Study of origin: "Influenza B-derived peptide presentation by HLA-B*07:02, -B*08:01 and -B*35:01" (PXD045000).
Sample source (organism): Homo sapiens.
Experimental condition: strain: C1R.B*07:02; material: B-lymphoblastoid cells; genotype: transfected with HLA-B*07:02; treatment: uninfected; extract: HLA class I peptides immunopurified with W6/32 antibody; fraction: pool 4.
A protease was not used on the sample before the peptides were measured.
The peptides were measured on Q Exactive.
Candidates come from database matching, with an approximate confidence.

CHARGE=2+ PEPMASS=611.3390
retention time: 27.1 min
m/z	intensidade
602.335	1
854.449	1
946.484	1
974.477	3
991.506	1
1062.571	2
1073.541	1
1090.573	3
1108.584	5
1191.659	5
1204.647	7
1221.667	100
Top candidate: SPRDLERHVL
Assignment confidence: good, 90%
Modifications: none | Chemical formula: C52H88N18O16 | Theoretical neutral mass: 1220.6626 Da | Matched intensity: 85% | Backbone bonds with an ion: 3 of 9 | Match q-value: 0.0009 | Protein match: Flt3-interacting zinc finger protein 1 (FIZ1, Q96SL8) | Position in protein: 425-434 | Taxon: Homo sapiens | Neutral mass: 1220.663 Da
Labelled peaks: 602.335 prec-H2O++, 854.449 b7, 974.477 b8-NH3, 991.506 b8, 1073.541 b9-NH3, 1090.573 b9, 1221.667 prec